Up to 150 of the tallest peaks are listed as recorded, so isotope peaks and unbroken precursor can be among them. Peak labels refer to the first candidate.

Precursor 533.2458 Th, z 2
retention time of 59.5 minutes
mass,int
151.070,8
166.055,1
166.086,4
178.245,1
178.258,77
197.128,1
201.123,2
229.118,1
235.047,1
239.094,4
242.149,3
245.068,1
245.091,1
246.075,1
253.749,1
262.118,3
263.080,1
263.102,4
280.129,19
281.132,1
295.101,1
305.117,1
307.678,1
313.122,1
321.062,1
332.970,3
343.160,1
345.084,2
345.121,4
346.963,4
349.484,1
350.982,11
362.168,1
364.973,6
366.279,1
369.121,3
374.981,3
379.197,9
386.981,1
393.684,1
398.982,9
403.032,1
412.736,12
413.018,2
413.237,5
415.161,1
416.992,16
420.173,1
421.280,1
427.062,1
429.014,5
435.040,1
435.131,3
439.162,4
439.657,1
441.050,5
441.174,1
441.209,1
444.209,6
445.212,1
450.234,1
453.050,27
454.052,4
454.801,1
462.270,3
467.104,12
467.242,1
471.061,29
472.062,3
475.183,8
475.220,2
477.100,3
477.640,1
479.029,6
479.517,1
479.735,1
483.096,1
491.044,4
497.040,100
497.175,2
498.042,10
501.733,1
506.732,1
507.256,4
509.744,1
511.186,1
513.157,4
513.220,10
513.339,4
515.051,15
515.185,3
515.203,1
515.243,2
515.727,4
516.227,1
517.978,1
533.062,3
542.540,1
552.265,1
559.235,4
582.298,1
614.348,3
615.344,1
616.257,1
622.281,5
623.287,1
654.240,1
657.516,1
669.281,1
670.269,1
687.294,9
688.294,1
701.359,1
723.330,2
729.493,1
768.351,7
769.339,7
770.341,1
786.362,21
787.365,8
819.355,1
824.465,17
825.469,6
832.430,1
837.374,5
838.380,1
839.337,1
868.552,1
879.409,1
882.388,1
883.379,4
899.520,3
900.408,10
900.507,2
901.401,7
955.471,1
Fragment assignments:
* 166.09 = y1
* 280.13 = y2
* 379.20 = y3
* 450.23 = y4
* 507.26 = y5
* 622.28 = y6
* 723.33 = y7
* 837.37 = y8
* 229.12 = b2
* 343.16 = b3
* 444.21 = b4
* 559.24 = b5
* 616.26 = b6
* 687.29 = b7
* 786.36 = b8
* 900.41 = b9
* 262.12 = y2-H2O
* 263.10 = y2-NH3
* 362.17 = y3-NH3
* 819.36 = y8-H2O
* 669.28 = b7-H2O
* 670.27 = b7-NH3
* 768.35 = b8-H2O
* 769.34 = b8-NH3
* 882.39 = b9-H2O
* 883.38 = b9-NH3
* 201.12 = a2
* 281.13 = y2 isotope
* 445.21 = b4 isotope
* 623.29 = y6 isotope
* 688.29 = b7 isotope
* 770.34 = b8-NH3 isotope
* 787.37 = b8 isotope
* 838.38 = y8 isotope
Likeliest peptide: DINTDGAVNF (high, 99%)
Modified residues: none; Precursor mass error: -0.4 ppm; Explained intensity: 22%; Backbone bonds with an ion: 8 of 9; Source protein: Protein S100-A8 (S100A8, P05109); Position in protein: 59-68; Protein's organism: Homo sapiens; Measured neutral mass: 1064.477 Da

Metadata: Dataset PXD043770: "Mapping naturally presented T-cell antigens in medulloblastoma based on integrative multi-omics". Species of origin: Homo sapiens. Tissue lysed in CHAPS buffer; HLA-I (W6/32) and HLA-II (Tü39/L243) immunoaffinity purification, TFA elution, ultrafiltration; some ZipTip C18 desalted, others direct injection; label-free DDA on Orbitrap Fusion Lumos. Conditions of this sample: material: brain tumor tissue; clinical group: medulloblastoma; extract: HLA class I immunoprecipitation (W6/32). No protease was added before measurement. Spectra were acquired by CID fragmentation; the instrument was Orbitrap Fusion Lumos.